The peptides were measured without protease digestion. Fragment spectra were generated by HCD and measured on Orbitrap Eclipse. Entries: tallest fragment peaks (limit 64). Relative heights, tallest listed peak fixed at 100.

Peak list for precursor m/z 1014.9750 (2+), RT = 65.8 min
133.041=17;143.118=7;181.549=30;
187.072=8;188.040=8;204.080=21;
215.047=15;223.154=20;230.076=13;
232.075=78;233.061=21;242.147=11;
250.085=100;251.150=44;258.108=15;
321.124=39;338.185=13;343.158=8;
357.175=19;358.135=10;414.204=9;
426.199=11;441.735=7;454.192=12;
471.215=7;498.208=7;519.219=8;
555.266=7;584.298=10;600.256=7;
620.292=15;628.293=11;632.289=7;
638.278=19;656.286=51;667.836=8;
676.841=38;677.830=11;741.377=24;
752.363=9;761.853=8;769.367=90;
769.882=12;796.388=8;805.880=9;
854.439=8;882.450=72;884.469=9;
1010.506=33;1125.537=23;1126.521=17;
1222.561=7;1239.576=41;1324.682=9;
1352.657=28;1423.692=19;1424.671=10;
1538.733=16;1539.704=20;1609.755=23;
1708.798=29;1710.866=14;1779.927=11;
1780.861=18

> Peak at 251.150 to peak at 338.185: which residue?
For a gap of 87.035, the match is serine (S), with residue mass 87.032.

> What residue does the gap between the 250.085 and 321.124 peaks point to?
A difference of 71.039 is observed; it matches alanine (A), residue mass 71.037.

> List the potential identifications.
HLSC(+57.02)SALLQDNIADAVAC(+57.02)A
Assignment confidence: 0.99

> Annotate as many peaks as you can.
250.085 -> y2, 321.124 -> y3, 251.150 -> b2, 338.185 -> b3, 498.208 -> b4, 656.286 -> b6, 769.367 -> b7, 882.450 -> b8, 1010.506 -> b9, 1125.537 -> b10, 1239.576 -> b11, 620.292 -> b11++, 1352.657 -> b12, 676.841 -> b12++, 1423.692 -> b13, 1538.733 -> b14, 769.882 -> b14++, 1609.755 -> b15, 232.075 -> y2-H2O, 638.278 -> b6-H2O, 1222.561 -> b11-NH3, 667.836 -> b12-H2O++, 796.388 -> b15-H2O++, 223.154 -> a2, 187.072 -> internal AD, 230.076 -> internal DN, 258.108 -> internal ADA, 343.158 -> internal DNI, 357.175 -> internal LQD, 358.135 -> internal QDN, 133.041 -> imm(C(cam))

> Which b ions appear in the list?
b2, b3, b4, b6, b7, b8, b9, b10, b11, b12, b13, b14 and b15.

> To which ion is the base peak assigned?
The signal at m/z 250.085 is annotated y2: the last 2 residues (CA), charge 1+.